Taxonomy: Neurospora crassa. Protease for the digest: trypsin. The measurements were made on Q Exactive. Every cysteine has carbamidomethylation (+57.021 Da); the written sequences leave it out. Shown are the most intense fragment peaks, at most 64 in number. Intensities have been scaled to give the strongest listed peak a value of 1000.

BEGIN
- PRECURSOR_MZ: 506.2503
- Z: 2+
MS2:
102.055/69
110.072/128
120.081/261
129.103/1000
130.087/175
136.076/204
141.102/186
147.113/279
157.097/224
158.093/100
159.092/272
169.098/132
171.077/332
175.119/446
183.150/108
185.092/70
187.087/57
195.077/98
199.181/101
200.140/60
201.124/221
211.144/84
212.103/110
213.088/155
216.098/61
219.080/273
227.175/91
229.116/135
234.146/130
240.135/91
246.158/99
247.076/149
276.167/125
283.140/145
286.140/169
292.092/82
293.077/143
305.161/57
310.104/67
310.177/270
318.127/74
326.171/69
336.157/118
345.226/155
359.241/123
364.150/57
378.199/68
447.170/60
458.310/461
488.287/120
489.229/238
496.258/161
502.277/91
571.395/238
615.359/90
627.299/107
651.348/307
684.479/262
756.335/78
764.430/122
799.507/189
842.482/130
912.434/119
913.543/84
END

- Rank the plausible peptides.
  VGVEMWYK
ID confidence: confident, 99%

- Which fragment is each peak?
  Imm-E: 102.055
a(2): 129.103
y(1)-NH3: 130.087
Imm-Y: 136.076
y(1): 147.113
b(2): 157.097
Imm-W: 159.092
int. GVE: 286.140
y(2): 310.177
int. EMW: 447.170
y(3): 496.258
y(4): 627.299
y(5): 756.335
y(7): 912.434

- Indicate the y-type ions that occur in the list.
  y1, y2, y3, y4, y5 and y7.

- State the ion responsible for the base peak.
  The peak at m/z 129.103 is the ion a(2), which here means the first 2 residues (VG), charge 1+, minus CO.